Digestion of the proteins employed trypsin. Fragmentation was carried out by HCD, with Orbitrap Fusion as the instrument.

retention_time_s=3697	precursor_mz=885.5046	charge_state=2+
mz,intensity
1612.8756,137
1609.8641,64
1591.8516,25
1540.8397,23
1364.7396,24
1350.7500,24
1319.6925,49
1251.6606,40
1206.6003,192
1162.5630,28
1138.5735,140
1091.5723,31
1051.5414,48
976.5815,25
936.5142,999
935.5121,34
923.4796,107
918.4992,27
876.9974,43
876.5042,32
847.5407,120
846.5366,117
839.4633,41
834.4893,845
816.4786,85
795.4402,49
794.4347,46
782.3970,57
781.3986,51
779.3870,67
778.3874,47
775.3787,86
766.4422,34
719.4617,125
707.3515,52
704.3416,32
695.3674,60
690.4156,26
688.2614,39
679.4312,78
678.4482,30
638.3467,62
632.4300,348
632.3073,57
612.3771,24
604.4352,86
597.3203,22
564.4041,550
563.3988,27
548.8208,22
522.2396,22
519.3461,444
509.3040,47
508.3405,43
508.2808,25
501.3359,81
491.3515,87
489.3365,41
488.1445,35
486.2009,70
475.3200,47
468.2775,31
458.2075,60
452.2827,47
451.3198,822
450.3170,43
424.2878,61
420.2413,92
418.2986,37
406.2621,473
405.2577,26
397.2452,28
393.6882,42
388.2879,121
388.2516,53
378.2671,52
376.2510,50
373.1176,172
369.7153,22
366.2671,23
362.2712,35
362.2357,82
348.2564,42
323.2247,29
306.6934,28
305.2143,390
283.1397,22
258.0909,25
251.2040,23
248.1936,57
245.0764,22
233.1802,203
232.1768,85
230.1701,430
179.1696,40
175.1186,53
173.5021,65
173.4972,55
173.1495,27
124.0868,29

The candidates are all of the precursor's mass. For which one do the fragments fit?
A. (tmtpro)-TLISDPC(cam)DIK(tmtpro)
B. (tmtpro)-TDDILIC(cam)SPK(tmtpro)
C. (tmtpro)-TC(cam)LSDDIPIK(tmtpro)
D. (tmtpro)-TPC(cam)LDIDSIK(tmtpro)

Answer: A

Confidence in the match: 99%
Interpreted peaks:
int(PC(cam))	258.0909
whole tag	305.2143
int(DPC(cam))	373.1176
a1	378.2671
b1	406.2621
y1	451.3198
int(PC(cam)DI)	486.2009
int(DPC(cam)D)	488.1445
a2	491.3515
b2-H2O	501.3359
b2	519.3461
y2	564.4041
a3	604.4352
b3	632.4300
y3	679.4312
b4	719.4617
b5-H2O	816.4786
b5	834.4893
y4	839.4633
parent-H2O 2+	876.5042
y5-H2O	918.4992
y5	936.5142
y6	1051.5414
b7	1091.5723
y7	1138.5735
b8	1206.6003
y8	1251.6606
b9	1319.6925
y9	1364.7396